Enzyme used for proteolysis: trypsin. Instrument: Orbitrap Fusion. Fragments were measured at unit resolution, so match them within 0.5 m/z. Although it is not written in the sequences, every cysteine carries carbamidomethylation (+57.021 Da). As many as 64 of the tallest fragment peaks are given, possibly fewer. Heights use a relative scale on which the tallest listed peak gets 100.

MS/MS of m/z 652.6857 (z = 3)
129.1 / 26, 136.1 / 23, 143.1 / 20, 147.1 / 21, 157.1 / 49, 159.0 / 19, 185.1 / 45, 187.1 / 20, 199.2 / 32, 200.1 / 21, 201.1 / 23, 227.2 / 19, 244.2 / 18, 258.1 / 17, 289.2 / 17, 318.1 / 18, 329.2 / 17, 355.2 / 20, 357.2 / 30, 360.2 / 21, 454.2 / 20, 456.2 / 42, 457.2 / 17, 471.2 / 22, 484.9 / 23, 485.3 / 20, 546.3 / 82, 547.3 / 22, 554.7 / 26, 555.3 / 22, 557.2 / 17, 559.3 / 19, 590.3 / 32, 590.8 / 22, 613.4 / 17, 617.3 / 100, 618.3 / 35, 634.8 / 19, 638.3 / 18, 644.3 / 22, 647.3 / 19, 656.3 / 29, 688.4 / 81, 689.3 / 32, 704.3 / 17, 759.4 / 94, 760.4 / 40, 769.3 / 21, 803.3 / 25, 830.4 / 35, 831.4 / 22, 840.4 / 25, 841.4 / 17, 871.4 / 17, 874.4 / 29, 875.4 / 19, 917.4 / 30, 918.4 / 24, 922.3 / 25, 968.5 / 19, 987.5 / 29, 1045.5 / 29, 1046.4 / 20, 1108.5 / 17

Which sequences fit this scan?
{"ALGDVTVLAAGASAAAAGEAAAK": "99%"}

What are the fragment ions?
y1: 147.1
y3: 289.2
y4: 360.2
y6: 546.3
y7: 617.3
y8: 688.4
y9: 759.4
y10: 830.4
y11: 917.4
y13: 1045.5
y14(2+): 559.3
b2: 185.1
b4: 357.2
b5: 456.2
b6: 557.2
b7: 656.3
b9: 840.4
b11: 968.5
b11(2+): 484.9
b15(2+): 634.8
y1-H2O: 129.1
y2-NH3: 201.1
y5-H2O: 471.2
b7-H2O: 638.3
b13-H2O(2+): 554.7
b14-H2O(2+): 590.3
a2: 157.1
b5 iso1: 457.2
y6 iso1: 547.3
y7 iso1: 618.3
y8 iso1: 689.3
y9 iso1: 760.4
y10 iso1: 831.4
b9 iso1: 841.4
y13 iso1: 1046.4

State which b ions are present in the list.
b2, b4, b5, b6, b7, b9, b11 and b15.

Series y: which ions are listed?
y1, y3, y4, y6, y7, y8, y9, y10, y11, y13 and y14.

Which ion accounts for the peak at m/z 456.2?
m/z 456.2 corresponds to b5, i.e. the first 5 residues (ALGDV), charge 1+.

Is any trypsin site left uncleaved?
Zero.